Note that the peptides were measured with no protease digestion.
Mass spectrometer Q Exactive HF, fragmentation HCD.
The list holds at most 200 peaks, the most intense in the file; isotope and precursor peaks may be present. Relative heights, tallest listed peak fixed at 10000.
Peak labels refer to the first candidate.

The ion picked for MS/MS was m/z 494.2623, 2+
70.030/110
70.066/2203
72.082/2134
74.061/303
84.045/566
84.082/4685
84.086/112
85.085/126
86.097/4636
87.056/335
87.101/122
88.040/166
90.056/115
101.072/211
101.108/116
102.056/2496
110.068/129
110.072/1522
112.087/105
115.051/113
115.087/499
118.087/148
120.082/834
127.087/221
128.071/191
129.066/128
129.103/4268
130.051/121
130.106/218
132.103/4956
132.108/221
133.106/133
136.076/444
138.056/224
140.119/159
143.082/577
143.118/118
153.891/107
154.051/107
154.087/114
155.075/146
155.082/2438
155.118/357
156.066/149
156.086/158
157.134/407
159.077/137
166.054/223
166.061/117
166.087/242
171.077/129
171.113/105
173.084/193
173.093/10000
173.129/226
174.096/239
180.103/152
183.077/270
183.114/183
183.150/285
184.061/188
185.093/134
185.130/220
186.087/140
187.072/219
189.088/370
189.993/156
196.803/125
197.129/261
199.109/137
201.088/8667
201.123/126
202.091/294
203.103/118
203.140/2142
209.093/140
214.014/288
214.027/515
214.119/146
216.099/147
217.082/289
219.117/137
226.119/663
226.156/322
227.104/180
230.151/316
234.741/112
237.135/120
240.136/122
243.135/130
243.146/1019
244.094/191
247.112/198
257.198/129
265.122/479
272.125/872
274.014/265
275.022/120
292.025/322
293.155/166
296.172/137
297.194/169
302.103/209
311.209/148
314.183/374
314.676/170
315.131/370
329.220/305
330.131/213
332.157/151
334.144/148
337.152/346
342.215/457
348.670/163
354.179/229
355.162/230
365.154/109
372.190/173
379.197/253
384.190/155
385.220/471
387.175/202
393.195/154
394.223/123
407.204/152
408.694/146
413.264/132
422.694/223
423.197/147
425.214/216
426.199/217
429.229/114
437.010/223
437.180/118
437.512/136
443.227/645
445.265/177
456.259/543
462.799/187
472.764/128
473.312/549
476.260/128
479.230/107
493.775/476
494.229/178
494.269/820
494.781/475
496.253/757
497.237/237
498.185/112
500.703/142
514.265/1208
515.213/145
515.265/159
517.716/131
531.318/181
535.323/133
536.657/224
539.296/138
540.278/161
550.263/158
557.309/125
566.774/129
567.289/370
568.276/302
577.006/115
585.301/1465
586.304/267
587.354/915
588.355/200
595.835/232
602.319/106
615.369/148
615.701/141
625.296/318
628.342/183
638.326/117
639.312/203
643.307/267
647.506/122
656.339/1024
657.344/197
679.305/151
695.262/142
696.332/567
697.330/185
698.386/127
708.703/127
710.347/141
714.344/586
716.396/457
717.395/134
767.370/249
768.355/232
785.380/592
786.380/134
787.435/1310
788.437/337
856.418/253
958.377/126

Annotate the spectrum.
173.093: a(2)
201.088: b(2)
132.103: y(1)
84.082: imm(K-NH3)
86.097: imm(L/I)
102.056: imm(E)
203.140: y(2)
787.435: y(8)
243.146: internal-NK
587.354: y(6)
272.125: b(3)
443.227: internal-AENK
785.380: b(8)
714.344: b(7)
143.082: internal-AA
696.332: b(7)-H2O
84.045: imm(E-H2O)
473.312: y(5)
115.087: internal-AA-CO
385.220: internal-NKAA
716.396: y(7)
342.215: internal-KAAA
314.183: internal-NKA
315.131: internal-AEN
788.437: y(8) 13C
87.056: imm(N)
625.296: b(6)-H2O
202.091: b(2) 13C
183.077: b(2)-H2O
643.307: b(6)
856.418: b(9)
767.370: b(8)-H2O
174.096: a(2) 13C
768.355: b(8)-NH3
354.179: internal-ENK-H2O
185.130: y(2)-H2O
330.131: internal-EAE
588.355: y(6) 13C
244.094: internal-EN
697.330: b(7)-H2O 13C
372.190: internal-ENK
348.670: b(7)-H2O 2+
384.190: b(8)-H2O 2+
393.195: b(8) 2+
216.099: internal-EN-CO
214.119: internal-AAA
515.213: b(5)
717.395: y(7) 13C
786.380: b(8) 13C
133.106: y(1) 13C
698.386: y(7)-H2O
85.085: imm(K-NH3) 13C
394.223: y(8) 2+
87.101: imm(L/I) 13C
101.108: imm(K)
498.185: b(5)-NH3

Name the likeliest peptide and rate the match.
AEAENKAAAL
ID confidence: almost certain, 99%

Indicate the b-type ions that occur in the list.
b2, b3, b5, b6, b7, b8 and b9.